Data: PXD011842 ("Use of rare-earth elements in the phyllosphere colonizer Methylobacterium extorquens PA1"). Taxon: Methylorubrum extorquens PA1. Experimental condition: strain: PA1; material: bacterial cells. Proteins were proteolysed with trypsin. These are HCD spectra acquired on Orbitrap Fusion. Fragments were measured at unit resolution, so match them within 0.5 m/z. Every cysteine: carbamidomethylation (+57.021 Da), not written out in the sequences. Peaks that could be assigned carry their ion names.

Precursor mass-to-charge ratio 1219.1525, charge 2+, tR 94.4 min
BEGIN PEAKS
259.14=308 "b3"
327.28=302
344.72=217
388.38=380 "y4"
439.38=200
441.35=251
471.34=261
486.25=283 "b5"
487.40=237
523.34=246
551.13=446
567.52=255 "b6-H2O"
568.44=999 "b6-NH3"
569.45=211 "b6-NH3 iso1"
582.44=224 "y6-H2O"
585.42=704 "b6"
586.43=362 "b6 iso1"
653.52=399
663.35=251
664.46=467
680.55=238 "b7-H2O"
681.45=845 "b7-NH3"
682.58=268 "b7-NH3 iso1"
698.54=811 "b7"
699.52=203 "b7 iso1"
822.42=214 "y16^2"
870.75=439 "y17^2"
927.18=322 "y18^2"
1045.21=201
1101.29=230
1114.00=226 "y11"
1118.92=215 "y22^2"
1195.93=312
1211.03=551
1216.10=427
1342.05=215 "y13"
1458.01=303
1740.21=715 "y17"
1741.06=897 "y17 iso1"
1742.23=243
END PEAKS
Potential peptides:
1. NSGLNVIPADDLDDAAQKIVAAVK: 90%
Calculated mass: 2436.2860 Da
Mass error: +1.8 ppm
Matched intensity: 63%
Bond coverage: 9 of 23
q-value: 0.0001
Protein: Succinate--CoA ligase [ADP-forming] subunit beta (sucC, A0A1S1P7B2)
Location: 373-396
Protein's organism: Methylorubrum extorquens